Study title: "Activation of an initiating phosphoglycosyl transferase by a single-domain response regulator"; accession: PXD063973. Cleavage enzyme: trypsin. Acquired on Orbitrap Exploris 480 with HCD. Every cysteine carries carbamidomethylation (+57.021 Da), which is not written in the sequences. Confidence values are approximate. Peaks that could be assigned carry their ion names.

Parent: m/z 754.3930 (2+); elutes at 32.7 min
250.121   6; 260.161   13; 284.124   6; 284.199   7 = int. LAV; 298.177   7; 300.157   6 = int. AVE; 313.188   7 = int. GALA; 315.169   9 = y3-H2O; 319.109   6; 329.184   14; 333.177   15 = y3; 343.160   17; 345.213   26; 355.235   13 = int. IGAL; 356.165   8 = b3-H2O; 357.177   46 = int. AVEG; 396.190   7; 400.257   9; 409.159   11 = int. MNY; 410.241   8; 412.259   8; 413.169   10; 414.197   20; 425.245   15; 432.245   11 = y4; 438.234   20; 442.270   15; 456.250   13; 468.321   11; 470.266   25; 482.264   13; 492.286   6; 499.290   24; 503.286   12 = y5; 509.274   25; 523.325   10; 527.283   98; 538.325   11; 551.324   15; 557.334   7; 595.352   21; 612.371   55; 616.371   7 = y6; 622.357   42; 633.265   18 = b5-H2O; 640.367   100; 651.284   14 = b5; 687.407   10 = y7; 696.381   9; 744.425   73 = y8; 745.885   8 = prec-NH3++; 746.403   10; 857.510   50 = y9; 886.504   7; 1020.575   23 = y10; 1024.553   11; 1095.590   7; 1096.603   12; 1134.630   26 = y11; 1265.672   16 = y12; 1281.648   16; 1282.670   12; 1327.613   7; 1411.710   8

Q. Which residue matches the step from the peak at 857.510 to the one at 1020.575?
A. Between the peaks lies a gap of 163.065, matching tyrosine (Y), for which the residue mass is 163.063.

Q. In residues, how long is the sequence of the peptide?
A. It contains 14 residues.

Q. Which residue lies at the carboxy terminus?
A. Lysine, i.e. K.

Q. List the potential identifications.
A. EIMNYIGALAVEGK, probability 0.99

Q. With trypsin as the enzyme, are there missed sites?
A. Count: 0.

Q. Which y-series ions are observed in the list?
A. y3, y4, y5, y6, y7, y8, y9, y10, y11 and y12.

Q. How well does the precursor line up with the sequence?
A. The calculated m/z equals 754.3949; accordingly, the error equals -2.5 ppm.

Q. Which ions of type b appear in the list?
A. b5.